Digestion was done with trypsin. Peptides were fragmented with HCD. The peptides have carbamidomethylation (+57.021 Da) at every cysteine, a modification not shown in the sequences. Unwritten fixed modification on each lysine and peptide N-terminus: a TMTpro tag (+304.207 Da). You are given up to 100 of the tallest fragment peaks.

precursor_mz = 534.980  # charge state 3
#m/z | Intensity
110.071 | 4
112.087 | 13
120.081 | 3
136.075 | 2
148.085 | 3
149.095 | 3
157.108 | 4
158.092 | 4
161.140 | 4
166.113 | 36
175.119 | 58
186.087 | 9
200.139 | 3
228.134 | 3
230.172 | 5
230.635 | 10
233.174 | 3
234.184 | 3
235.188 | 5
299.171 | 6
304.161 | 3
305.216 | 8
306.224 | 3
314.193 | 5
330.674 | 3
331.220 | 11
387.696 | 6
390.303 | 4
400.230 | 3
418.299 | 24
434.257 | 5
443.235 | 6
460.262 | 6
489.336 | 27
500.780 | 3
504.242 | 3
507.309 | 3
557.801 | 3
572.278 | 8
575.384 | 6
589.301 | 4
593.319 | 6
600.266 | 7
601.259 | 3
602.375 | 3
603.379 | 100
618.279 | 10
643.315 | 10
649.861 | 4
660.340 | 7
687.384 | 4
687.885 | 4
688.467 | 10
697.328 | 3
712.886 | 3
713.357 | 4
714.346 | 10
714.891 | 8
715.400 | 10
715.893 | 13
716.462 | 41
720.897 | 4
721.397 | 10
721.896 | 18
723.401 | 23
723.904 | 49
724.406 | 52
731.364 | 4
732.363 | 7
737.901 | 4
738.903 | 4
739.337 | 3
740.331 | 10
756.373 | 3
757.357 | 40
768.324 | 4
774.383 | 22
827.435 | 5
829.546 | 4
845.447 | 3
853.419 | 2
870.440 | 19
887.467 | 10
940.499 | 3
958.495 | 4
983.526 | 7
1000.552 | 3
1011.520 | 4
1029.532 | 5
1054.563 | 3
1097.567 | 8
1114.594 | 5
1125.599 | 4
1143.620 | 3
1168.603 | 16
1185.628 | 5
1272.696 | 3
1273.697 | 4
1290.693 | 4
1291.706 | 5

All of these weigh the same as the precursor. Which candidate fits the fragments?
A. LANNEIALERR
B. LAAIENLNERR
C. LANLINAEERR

Option C: LANLINAEERR. Looking at matched b and y ions, we get 15 for A, 13 for B and 22 for C.

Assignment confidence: 99%
Assignments: 112.087 Imm-R-NH3, 157.108 y1-H2O, 158.092 y1-NH3, 166.113 y2^2+, 175.119 y1, 186.087 internal-AN, 200.139 internal-NL-CO, 228.134 internal-NL, 230.635 y3^2+, 299.171 internal-ANL, 305.216 intact tag, 314.193 y2-NH3, 330.674 y5^2+, 331.220 y2, 387.696 y6^2+, 390.303 a1, 418.299 b1, 443.235 y3-NH3, 460.262 y3, 489.336 b2, 500.780 y8^2+, 557.801 y9^2+, 572.278 y4-NH3, 575.384 a3, 589.301 y4, 593.319 y10^2+, 603.379 b3, 643.315 y5-NH3, 660.340 y5, 688.467 a4, 716.462 b4, 756.373 y6-H2O, 757.357 y6-NH3, 774.383 y6, 829.546 b5, 870.440 y7-NH3, 887.467 y7, 983.526 y8-NH3, 1000.552 y8, 1097.567 y9-NH3, 1114.594 y9, 1168.603 y10-NH3, 1185.628 y10